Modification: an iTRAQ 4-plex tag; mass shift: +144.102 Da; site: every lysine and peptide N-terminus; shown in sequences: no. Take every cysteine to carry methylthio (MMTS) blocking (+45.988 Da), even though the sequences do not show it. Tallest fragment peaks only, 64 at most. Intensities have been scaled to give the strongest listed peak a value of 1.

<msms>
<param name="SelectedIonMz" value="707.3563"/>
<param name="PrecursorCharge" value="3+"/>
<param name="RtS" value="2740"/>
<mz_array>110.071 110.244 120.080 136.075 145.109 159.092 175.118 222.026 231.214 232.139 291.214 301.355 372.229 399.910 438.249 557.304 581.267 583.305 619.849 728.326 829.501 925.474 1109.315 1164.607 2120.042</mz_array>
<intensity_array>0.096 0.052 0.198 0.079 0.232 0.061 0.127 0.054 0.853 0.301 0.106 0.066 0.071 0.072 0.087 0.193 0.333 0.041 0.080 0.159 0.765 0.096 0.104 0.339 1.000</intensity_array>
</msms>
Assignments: y1 +R 175.12 | y5 557.30 | y6 +K 829.50 | y9 +GYD 1164.61 | b1 +S 232.14 | b4 +SFD 581.27 | b5 +F 728.33 | a3 438.25 | precursor 2120.04 | F immonium 120.08 | Y immonium 136.08 | tag ion 145.11
Possible sequences:
- SSFDFIDGYDKPVEGR (confidence 90%)
Chemical formula: C90[13C]6H142N22[15N]2O30; Matched intensity: 69%; Backbone bonds with an ion: 7 of 15; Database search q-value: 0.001; Order not shown by the fragments: S2-D4, I6-D7, G8-D10, P12-G15

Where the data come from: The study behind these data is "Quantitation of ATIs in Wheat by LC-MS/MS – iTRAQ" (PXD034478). The study covers Triticum aestivum and Triticum turgidum subsp. durum. Conditions of this sample: material: wholemeal flour (grain); extract: total extractable protein (50% 1-propanol, Tris-HCl, DTT), tryptic peptides; itraq mix: control cultivar (114, 116) and ATI-silenced line (115, 117). For digestion, trypsin was used. Mass spectrometer used: Q Exactive HF.